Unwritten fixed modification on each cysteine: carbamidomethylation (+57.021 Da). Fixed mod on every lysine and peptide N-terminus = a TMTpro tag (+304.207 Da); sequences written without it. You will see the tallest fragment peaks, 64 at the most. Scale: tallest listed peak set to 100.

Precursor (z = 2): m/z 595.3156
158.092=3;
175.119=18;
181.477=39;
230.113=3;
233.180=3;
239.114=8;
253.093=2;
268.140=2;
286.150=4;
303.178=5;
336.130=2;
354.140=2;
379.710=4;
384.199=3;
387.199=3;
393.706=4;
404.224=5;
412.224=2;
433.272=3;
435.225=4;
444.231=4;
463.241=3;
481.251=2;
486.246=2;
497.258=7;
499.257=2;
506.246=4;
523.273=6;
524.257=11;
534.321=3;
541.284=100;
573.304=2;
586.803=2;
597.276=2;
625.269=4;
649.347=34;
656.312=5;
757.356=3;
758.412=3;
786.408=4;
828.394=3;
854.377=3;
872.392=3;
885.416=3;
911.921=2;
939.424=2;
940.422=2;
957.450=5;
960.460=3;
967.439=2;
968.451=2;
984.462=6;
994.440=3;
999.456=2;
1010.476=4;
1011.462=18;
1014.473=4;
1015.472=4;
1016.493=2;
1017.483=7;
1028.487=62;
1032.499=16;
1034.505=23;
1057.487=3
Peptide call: GATDHTQR 0.99
Monoisotopic mass: 1188.6172 Da | Precursor mass error: -0.5 ppm | Share of listed intensity explained: 49% | Backbone bonds with an ion: 7 of 7 | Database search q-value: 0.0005 | Measured neutral mass: 1188.617 Da | Order taken from the database: none
Labelled peaks: 158.09 y1-17, 175.12 y1, 230.11 int TQ, 239.11 int HT, 253.09 int DH, 286.15 y2-17, 303.18 y2, 336.13 int TDH-18, 354.14 int TDH, 387.20 y3-17, 393.71 b5^2+, 404.22 y3, 433.27 b2, 435.23 b6-18^2+, 444.23 b6^2+, 499.26 b7-18^2+, 523.27 y4-18, 524.26 y4-17, 534.32 b3, 541.28 y4, 586.80 prec-17^2+, 649.35 b4, 656.31 y5, 757.36 y6, 758.41 a5, 786.41 b5, 828.39 y7

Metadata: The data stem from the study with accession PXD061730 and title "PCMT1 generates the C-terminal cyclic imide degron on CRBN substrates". Species listed for the study: Homo sapiens and Mus musculus. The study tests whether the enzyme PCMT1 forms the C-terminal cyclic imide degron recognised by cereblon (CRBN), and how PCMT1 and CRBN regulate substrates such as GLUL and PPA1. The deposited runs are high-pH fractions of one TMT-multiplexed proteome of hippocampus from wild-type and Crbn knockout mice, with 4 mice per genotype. The protease here was trypsin. Fragmentation: HCD; instrument: Orbitrap Eclipse.